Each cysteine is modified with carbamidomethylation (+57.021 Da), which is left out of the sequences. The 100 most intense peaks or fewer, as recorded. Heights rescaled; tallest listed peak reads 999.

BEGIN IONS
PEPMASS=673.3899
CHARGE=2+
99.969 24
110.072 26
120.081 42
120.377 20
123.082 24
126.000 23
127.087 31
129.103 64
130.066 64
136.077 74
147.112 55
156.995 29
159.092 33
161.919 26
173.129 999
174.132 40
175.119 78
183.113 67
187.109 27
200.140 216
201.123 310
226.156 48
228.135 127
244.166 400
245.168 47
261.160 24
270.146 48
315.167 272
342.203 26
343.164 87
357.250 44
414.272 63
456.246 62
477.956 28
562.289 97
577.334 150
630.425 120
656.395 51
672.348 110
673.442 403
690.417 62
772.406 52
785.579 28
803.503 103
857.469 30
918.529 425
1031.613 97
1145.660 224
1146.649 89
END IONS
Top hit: SINLDLIYGLPK (confidence 0.99)
Matched intensity: 73%
Bond coverage: 10 of 11
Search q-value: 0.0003
Species: Pseudomonas aeruginosa
Residues the ladder does not order: S1-I2
Fragment ions:
y1-H2O: 129.103
imm. Y: 136.077
y1: 147.112
a2: 173.129
a2 iso1: 174.132
b2-H2O: 183.113
internal IN-CO: 200.140
b2: 201.123
y2-H2O: 226.156
internal IN: 228.135
y2: 244.166
y2 iso1: 245.168
b3: 315.167
internal LDL: 342.203
internal NLD: 343.164
y3: 357.250
y4: 414.272
internal INLD: 456.246
y5: 577.334
y6: 690.417
y7: 803.503
y8: 918.529
y9: 1031.613
y10: 1145.660

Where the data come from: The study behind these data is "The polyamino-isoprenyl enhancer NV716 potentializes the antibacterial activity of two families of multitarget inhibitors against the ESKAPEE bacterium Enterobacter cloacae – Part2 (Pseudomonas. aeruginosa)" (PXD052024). Sample from Pseudomonas aeruginosa BWHPSA046. Recorded for this sample: strain: PAO1; material: total cell lysate; extract: streptavidin enrichment of desthiobiotin-clicked proteins. Digestion was done with trypsin. The mass spectrometer used for acquisition was Q Exactive Plus. Where isotope peaks gave a fragment's charge, it was converted to its singly charged m/z.